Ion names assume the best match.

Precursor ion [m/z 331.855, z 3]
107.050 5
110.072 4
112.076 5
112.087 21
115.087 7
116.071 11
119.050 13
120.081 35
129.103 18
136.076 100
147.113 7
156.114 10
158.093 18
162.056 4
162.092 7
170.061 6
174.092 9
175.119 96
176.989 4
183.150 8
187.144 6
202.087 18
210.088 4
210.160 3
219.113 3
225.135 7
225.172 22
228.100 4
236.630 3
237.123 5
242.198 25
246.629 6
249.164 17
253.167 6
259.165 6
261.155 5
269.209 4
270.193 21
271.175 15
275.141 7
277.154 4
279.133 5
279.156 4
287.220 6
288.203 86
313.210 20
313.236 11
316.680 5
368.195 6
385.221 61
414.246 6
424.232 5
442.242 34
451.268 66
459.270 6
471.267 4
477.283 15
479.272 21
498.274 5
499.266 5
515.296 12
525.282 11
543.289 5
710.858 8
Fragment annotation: 175.119 [y1+ +R] | 288.203 [y2+ +I] | 451.268 [y3+ +Y] | 270.193 [b2+ +RL] | 385.221 [b3+ +D] | 442.242 [b4+ +G] | 543.289 [b5+ +T] | 158.093 [y1-NH3+] | 271.175 [y2-NH3+] | 253.167 [b2-NH3+] | 368.195 [b3-NH3+] | 424.232 [b4-H2O+] | 525.282 [b5-H2O+] | 242.198 [a2+] | 414.246 [a4+] | 515.296 [a5+] | 277.154 [internal YI] | 112.087 [R-NH3 immonium] | 136.076 [Y immonium]
Candidate: RLDGTYIR
Confidence: high, 99%
Modifications: none
Molecular formula: C43H72N14O13
Calculated monoisotopic mass: 992.5403 Da
Explained intensity: 61%
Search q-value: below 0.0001
Protein match: Large ribosomal subunit protein uL14 (rplN, A0A0B7H2R9)
Observed mass: 992.543 Da
Stretches of unproven order: R1-L2

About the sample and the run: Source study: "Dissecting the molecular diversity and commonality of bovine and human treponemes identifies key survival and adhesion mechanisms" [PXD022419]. The sample: material: cell pellet. Enzyme used for proteolysis: trypsin. Instrument | Q Exactive.